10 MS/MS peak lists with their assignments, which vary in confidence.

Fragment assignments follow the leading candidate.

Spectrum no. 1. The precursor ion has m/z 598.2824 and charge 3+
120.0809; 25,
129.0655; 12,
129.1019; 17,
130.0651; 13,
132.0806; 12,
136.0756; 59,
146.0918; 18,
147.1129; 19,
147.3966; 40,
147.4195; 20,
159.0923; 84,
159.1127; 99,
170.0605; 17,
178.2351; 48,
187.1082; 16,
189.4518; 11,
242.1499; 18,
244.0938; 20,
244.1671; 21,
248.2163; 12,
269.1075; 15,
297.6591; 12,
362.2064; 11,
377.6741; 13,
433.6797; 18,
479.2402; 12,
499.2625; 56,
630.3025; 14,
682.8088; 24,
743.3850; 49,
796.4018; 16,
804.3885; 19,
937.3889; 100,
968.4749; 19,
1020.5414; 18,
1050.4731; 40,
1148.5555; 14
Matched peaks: 147.1129 [y1 +K], 362.2064 [y3 +TN], 499.2625 [y4 +H], 630.3025 [y5 +M], 743.3850 [y6 +I], 129.1019 [y1-H2O], 136.0756 [immonium Y], 159.0923 [immonium W]
Best hit: WTNNEEYLIMHTNK
How sure: high, 90%
Modifications: none
Calculated mass: 1791.8250 Da
From protein: Apoptotic protease-activating factor 1-like isoform X1 (LOC113498317, A0A7E5W0G1)
Observed mass: 1791.825 Da

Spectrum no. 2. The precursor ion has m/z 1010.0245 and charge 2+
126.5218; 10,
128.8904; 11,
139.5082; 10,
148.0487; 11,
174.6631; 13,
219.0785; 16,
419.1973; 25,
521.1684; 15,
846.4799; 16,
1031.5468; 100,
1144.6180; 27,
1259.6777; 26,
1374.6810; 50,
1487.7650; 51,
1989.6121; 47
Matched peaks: 846.4799 [y8], 1031.5468 [y10 +GQ], 1144.6180 [y11 +I], 1259.6777 [y12 +D], 1374.6810 [y13 +D], 1487.7650 [y14 +L], 419.1973 [b4], 219.0785 [int AM[Oxidation]]
Best hit: SLAM[Oxidation]ILDDIGQTEAASVIR
How sure: high, 90%
Modifications: oxidation on M4
Calculated mass: 2018.0354 Da
From protein: Uncharacterized protein LOC113500911 (LOC113500911, A0A7E5WAG9)
Observed mass: 2018.034 Da

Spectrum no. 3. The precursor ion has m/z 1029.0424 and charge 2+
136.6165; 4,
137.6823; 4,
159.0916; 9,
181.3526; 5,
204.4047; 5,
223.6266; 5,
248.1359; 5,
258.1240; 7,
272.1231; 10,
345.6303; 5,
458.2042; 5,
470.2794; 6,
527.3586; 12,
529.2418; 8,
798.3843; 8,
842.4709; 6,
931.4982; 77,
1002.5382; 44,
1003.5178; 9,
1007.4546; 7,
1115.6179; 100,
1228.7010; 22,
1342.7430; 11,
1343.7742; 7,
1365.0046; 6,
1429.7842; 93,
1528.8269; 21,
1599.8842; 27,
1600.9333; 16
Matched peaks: 931.4982 [y8], 1002.5382 [y9 +A], 1115.6179 [y10 +L], 1228.7010 [y11 +I], 1342.7430 [y12 +N], 1429.7842 [y13 +S], 1599.8842 [y15 +AV], 272.1231 [b3 +EAA], 458.2042 [b4 +W], 529.2418 [b5 +A], 258.1240 [int AW], 159.0916 [immonium W]
Best hit: EAAWAVSNILAGTQTQIQR
How sure: very high, 99%
Modifications: none
Calculated mass: 2056.0702 Da
From protein: Importin subunit alpha (LOC113498599, A0A7E5W2I6)
Observed mass: 2056.070 Da

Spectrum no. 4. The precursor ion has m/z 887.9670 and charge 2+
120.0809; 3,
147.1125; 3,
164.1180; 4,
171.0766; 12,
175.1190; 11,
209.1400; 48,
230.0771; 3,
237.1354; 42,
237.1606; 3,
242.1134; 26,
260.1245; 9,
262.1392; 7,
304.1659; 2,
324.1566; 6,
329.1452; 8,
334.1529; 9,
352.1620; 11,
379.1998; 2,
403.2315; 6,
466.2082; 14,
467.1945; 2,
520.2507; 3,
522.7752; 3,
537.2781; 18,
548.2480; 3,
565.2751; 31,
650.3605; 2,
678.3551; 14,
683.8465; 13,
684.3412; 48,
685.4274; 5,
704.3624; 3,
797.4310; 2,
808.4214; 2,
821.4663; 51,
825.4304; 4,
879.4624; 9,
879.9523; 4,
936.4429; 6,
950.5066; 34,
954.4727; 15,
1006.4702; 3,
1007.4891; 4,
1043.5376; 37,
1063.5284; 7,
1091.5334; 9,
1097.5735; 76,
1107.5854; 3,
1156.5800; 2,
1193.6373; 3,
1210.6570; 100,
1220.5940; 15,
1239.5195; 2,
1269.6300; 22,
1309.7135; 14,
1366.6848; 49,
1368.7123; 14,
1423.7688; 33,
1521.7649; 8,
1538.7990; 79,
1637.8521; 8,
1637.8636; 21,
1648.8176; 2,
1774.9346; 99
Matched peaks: 175.1190 [y1 +R], 304.1659 [y2 +E], 403.2315 [y3 +V], 821.4663 [y7], 950.5066 [y8 +E], 1097.5735 [y9 +F], 1210.6570 [y10 +L], 1309.7135 [y11 +V], 1423.7688 [y12 +N], 1538.7990 [y13 +D], 1637.8636 [y14 +V], 237.1354 [b2 +HV], 352.1620 [b3 +D], 466.2082 [b4 +N], 565.2751 [b5 +V], 678.3551 [b6 +L], 825.4304 [b7 +F], 954.4727 [b8 +E], 1091.5334 [b9 +H], 1193.6373 [y10-NH3], 1521.7649 [y13-NH3], 334.1529 [b3-H2O], 548.2480 [b5-NH3], 209.1400 [a2], 537.2781 [a5], 650.3605 [a6], 797.4310 [a7], 1063.5284 [a9], 879.4624 [prec-NH3++], 1774.9346 [prec], 230.0771 [int DN], 329.1452 [int VDN], 120.0809 [immonium F]
Best hit: HVDNVLFEHPAIVER
How sure: very high, 99%
Modifications: none
Calculated mass: 1773.9162 Da
Observed mass: 1773.919 Da

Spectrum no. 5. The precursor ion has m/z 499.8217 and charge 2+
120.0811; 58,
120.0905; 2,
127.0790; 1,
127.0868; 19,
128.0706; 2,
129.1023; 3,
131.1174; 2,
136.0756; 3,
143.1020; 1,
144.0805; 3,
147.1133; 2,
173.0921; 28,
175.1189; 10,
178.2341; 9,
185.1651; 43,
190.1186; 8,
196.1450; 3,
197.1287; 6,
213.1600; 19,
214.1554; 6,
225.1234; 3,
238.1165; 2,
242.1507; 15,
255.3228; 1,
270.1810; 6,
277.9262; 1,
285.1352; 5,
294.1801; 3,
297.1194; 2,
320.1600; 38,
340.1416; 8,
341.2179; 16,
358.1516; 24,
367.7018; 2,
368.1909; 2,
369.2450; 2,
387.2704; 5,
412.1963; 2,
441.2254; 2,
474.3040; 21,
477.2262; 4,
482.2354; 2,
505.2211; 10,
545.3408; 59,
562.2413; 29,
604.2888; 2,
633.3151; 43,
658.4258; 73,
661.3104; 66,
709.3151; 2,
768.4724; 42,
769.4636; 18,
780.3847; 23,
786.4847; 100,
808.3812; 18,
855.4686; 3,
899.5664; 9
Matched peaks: 175.1189 [y1 +R], 387.2704 [y3 +IV], 474.3040 [y4 +S], 545.3408 [y5 +A], 658.4258 [y6 +I], 786.4847 [y7 +Q], 899.5664 [y8 +L], 213.1600 [b2 +VL], 341.2179 [b3 +Q], 768.4724 [y7-H2O], 769.4636 [y7-NH3], 185.1651 [a2], 214.1554 [int LQ-CO], 242.1507 [int LQ]
Best hit: VLQIASIVR
How sure: very high, 99%
Modifications: none
Calculated mass: 997.6284 Da
Observed mass: 997.629 Da

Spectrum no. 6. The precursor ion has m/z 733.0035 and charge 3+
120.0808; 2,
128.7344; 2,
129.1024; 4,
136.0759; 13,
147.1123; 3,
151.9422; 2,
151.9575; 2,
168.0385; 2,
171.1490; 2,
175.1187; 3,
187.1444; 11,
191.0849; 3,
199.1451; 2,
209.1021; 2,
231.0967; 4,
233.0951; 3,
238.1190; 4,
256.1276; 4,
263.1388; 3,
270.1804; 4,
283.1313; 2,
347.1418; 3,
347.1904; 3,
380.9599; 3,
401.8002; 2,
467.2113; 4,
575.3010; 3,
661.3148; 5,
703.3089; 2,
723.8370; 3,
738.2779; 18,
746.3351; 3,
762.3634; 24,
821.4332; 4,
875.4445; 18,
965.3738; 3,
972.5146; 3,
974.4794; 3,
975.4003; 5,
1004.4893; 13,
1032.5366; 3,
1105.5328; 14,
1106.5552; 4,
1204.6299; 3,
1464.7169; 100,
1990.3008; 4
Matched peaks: 147.1123 [y1 +K], 661.3148 [y6], 762.3634 [y7 +T], 875.4445 [y8 +I], 1004.4893 [y9 +E], 1105.5328 [y10 +T], 347.1418 [b3 +M[Oxidation]AQ], 738.2779 [b6 +DFE], 129.1024 [y1-H2O], 975.4003 [b9-H2O], 191.0849 [a2], 238.1190 [int PAS-H2O], 256.1276 [int PAS], 120.0808 [immonium F]
Best hit: M[Oxidation]AQDFEPASVTEITDQEAAK
How sure: high, 90%
Modifications: oxidation on M1
Calculated mass: 2195.9892 Da
From protein: Nuclear migration protein nudC (LOC113494922, A0A7E5VLS0)
Observed mass: 2195.989 Da

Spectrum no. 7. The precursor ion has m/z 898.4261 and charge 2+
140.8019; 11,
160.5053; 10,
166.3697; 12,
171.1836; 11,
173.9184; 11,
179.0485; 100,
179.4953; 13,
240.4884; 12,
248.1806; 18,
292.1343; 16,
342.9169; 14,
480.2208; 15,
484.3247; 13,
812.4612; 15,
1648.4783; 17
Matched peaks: 179.0485 [y1 +C[Carbamidomethyl]], 292.1343 [y2 +L], 480.2208 [y4 +ST]
Best hit: LMSLGDEINETLSTLC[Carbamidomethyl]
How sure: low, 60%
Observed mass: 1794.838 Da

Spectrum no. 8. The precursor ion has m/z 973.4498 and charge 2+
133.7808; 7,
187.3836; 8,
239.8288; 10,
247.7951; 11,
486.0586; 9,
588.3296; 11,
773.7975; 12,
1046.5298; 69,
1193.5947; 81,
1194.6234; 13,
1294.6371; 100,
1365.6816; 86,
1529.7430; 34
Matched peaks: 588.3296 [y4], 1046.5298 [y8], 1193.5947 [y9 +F], 1294.6371 [y10 +T], 1365.6816 [y11 +A]
Best hit: SSGGEYATFSLEEWLNR
How sure: high, 90%
Modifications: none
Calculated mass: 1944.8854 Da
Observed mass: 1944.885 Da

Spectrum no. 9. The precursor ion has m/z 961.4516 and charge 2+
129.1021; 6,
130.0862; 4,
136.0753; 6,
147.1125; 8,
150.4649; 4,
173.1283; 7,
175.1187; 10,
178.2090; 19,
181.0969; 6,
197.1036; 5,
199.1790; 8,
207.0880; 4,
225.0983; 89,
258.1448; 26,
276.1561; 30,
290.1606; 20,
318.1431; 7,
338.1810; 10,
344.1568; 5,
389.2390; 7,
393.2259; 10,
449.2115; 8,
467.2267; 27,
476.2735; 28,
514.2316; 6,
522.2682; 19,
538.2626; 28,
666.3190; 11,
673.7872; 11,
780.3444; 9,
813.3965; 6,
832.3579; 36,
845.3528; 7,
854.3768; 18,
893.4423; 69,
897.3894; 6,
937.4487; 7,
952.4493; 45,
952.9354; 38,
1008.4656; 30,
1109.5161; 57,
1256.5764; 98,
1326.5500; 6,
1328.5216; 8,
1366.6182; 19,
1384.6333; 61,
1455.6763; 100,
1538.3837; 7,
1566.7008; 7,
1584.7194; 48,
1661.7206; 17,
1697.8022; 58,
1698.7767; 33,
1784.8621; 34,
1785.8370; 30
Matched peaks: 175.1187 [y1 +R], 393.2259 [y3 +FA], 522.2682 [y4 +E], 780.3444 [y6 +EE], 893.4423 [y7 +L], 1008.4656 [y8 +D], 1109.5161 [y9 +T], 1256.5764 [y10 +F], 1384.6333 [y11 +Q], 1455.6763 [y12 +A], 1584.7194 [y13 +E], 1697.8022 [y14 +L], 1784.8621 [y15 +S], 225.0983 [b2 +HS], 338.1810 [b3 +L], 467.2267 [b4 +E], 538.2626 [b5 +A], 666.3190 [b6 +Q], 813.3965 [b7 +F], 1366.6182 [y11-H2O], 1566.7008 [y13-H2O], 207.0880 [b2-H2O], 449.2115 [b4-H2O], 197.1036 [a2], 952.4493 [prec-H2O++], 952.9354 [prec-NH3++]
Best hit: HSLEAQFTDLEEEFAR
How sure: very high, 99%
Modifications: none
Calculated mass: 1920.8854 Da
Observed mass: 1920.889 Da

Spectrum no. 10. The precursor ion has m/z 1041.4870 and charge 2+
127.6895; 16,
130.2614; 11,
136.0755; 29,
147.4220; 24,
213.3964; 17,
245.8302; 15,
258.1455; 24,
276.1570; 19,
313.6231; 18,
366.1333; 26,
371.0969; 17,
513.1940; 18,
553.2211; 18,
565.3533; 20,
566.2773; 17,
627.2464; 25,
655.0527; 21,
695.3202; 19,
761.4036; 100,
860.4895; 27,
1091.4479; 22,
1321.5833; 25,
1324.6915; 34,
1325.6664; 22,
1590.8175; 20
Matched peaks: 276.1570 [y2 +EK], 761.4036 [y7], 860.4895 [y8 +V], 1324.6915 [y12], 366.1333 [b3 +SDY], 513.1940 [b4 +F], 627.2464 [b5 +N], 1091.4479 [b9], 1321.5833 [b11 +MV], 258.1455 [y2-H2O], 136.0755 [immonium Y]
Best hit: SDYFNMPVHMVPTSTVEK
How sure: high, 90%
Modifications: none
Calculated mass: 2080.9598 Da
Observed mass: 2080.959 Da

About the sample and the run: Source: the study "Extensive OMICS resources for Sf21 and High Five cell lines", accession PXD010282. The study covers Spodoptera frugiperda and Trichoplusia ni. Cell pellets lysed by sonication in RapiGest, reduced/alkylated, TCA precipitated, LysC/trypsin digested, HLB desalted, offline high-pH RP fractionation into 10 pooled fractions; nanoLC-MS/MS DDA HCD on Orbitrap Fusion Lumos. For digestion, trypsin was used. The software merged each recognised isotope cluster into one peak at charge 1.